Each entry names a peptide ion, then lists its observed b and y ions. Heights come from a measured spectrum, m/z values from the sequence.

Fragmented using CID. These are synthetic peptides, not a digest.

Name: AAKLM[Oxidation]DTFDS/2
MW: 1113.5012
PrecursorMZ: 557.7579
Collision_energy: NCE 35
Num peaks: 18
221.08 6 y2
271.18 2 b3
368.15 3 y3
384.26 5 b4
447.72 3 b8(2+)
469.19 5 y4
486.72 2 y8(2+)
505.24 100 b9(2+)
522.24 5 y9(2+)
531.30 24 b5
584.22 8 y5
646.32 5 b6
731.26 3 y6
747.37 8 b7
844.34 8 y7
894.44 18 b8
972.43 4 y8
1009.47 4 b9

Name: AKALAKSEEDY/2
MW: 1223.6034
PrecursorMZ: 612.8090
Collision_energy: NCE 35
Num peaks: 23
182.08 3 y1
200.14 13 b2
228.15 3 b5(2+)
271.18 6 b3
297.11 8 y2
384.26 17 b4
426.15 4 y3
455.30 15 b5
464.76 6 b9(2+)
513.24 11 y9(2+)
522.27 100 b10(2+)
555.19 56 y4
577.29 16 y10(2+)
583.39 18 b6
642.23 6 y5
670.42 2 b7
770.32 23 y6
799.47 13 b8
841.36 54 y7
928.51 22 b9
954.44 39 y8
1025.48 97 y9
1043.54 10 b10

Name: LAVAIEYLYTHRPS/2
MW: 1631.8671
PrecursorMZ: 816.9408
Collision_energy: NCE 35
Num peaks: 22
284.20 6 b3
355.23 10 b4
359.20 10 y3
468.32 6 b5
496.26 22 y4
583.29 6 y9(2+)
597.31 48 y5
639.83 16 y10(2+)
675.35 21 y11(2+)
715.89 96 b12(2+)
724.88 39 y12(2+)
760.37 100 y6
764.42 8 b13(2+)
873.46 53 y7
1036.52 65 y8
1137.62 3 b10
1165.56 65 y9
1274.68 8 b11
1278.65 20 y10
1349.68 9 y11
1430.78 14 b12
1448.75 2 y12

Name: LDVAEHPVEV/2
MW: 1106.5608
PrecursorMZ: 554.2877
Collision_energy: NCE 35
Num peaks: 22
229.12 38 b2
247.13 8 y2
328.19 23 b3
346.20 1 y3
381.69 6 b7(2+)
390.70 1 y7(2+)
399.22 10 b4
431.23 11 b8(2+)
440.23 15 y8(2+)
443.25 20 y4
495.75 100 b9(2+)
497.75 9 y9(2+)
528.27 20 b5
580.31 19 y5
665.33 25 b6
709.35 22 y6
762.38 18 b7
780.39 61 y7
861.45 47 b8
879.46 58 y8
990.49 43 b9
994.48 7 y9

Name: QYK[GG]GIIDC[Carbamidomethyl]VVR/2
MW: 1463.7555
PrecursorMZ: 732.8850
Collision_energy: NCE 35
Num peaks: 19
274.19 9 y2
373.26 7 y3
437.74 1 y7(2+)
533.29 39 y4
534.27 23 b3
587.32 53 y9(2+)
591.29 2 b4
596.29 2 b9(2+)
645.83 2 b10(2+)
648.31 71 y5
668.86 19 y10(2+)
704.37 19 b5
761.40 86 y6
817.46 7 b6
874.48 13 y7
931.50 100 y8
932.48 36 b7
1173.64 8 y9
1290.65 3 b10

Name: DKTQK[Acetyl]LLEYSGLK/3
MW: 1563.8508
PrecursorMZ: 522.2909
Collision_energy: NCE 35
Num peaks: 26
244.13 5 b2
260.20 4 y2
317.22 14 y3
322.17 13 b5(2+)
348.68 3 y6(2+)
378.72 42 b6(2+)
404.25 10 y4
405.22 22 y7(2+)
435.26 79 b7(2+)
461.77 6 y8(2+)
473.24 4 b4
499.78 39 b8(2+)
546.82 4 y9(2+)
567.31 52 y5
581.31 6 b9(2+)
624.83 10 b10(2+)
643.34 22 b5
653.34 5 b11(2+)
661.37 8 y11(2+)
696.36 100 y6
709.88 26 b12(2+)
725.42 1 y12(2+)
756.43 31 b6
809.44 43 y7
869.51 6 b7
922.52 7 y8

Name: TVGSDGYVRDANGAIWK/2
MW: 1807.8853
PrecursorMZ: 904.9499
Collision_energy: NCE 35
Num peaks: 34
333.19 24 y2
446.28 11 y3
460.20 4 b5
517.31 4 y4
561.26 4 b11(2+)
574.33 13 y5
618.29 4 b12(2+)
646.84 4 y11(2+)
675.35 100 y12(2+)
680.29 4 b7
682.32 7 b14(2+)
688.38 7 y6
732.87 9 y13(2+)
738.86 7 b15(2+)
759.41 29 y7
776.38 9 y14(2+)
779.36 4 b8
804.89 38 y15(2+)
831.90 24 b16(2+)
854.43 13 y16(2+)
874.44 31 y8
935.46 9 b9
1030.54 11 y9
1050.49 33 b10
1121.52 11 b11
1129.61 9 y10
1235.57 16 b12
1292.67 9 y11
1349.70 16 y12
1363.62 33 b14
1464.72 2 y13
1476.71 100 b15
1608.78 7 y15
1662.79 20 b16

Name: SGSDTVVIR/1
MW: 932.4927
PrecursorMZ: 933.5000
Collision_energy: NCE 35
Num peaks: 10
347.12 3 b4
387.27 2 y3
448.17 2 b5
486.34 4 y4
547.24 5 b6
587.39 100 y5
646.30 6 b7
702.41 2 y6
759.39 2 b8
789.45 2 y7

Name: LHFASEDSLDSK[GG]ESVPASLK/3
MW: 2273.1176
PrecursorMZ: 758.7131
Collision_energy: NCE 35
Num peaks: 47
251.15 14 b2
258.16 2 y5(2+)
260.20 1 y2
347.23 3 y3
351.21 1 y7(2+)
398.22 10 b3
415.73 2 y8(2+)
418.27 4 y4
444.20 2 b8(2+)
469.26 4 b4
500.74 3 b9(2+)
515.32 48 y5
536.80 6 y9(2+)
556.29 3 b5
558.25 5 b10(2+)
580.32 11 y10(2+)
601.77 3 b11(2+)
614.39 8 y6
637.83 8 y11(2+)
685.33 6 b6
694.38 14 y12(2+)
701.42 100 y7
722.84 8 b12(2+)
737.89 16 y13(2+)
787.36 8 b13(2+)
795.40 9 y14(2+)
800.36 6 b7
830.46 25 y8
859.93 4 y15(2+)
880.41 17 b15(2+)
887.39 6 b8
903.44 8 y16(2+)
928.94 3 b16(2+)
938.96 16 y17(2+)
964.46 5 b17(2+)
1000.47 9 b9
1007.97 4 b18(2+)
1012.49 56 y18(2+)
1064.51 10 b19(2+)
1072.60 4 y9
1081.02 2 y19(2+)
1115.50 12 b10
1159.63 5 y10
1202.53 3 b11
1274.66 5 y11
1387.74 1 y12
1474.77 1 y13

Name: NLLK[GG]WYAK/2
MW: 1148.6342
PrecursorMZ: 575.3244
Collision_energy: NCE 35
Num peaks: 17
218.15 5 y2
228.13 15 b2
284.15 1 y4(2+)
341.22 25 b3
381.21 13 y3
405.22 2 y5(2+)
461.76 26 y6(2+)
466.75 3 b6(2+)
502.27 6 b7(2+)
518.30 55 y7(2+)
567.29 100 y4
583.36 4 b4
769.44 8 b5
809.43 57 y5
922.51 58 y6
932.50 9 b6
1003.54 13 b7

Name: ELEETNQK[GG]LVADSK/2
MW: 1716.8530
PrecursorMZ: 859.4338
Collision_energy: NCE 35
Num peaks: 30
349.17 37 y3
372.18 5 b3
420.21 100 y4
437.75 3 y7(2+)
501.22 11 b4
519.28 69 y5
558.80 4 y9(2+)
600.30 5 b9(2+)
602.27 6 b5
609.33 18 y10(2+)
632.36 66 y6
673.85 23 y11(2+)
716.31 5 b6
738.37 39 y12(2+)
742.86 1 b12(2+)
786.38 3 b13(2+)
794.91 16 y13(2+)
844.37 9 b7
874.50 36 y7
1002.56 21 y8
1086.51 15 b8
1116.60 53 y9
1199.59 22 b9
1217.65 48 y10
1298.66 52 b10
1346.69 22 y11
1369.70 20 b11
1475.73 6 y12
1484.72 37 b12
1571.75 3 b13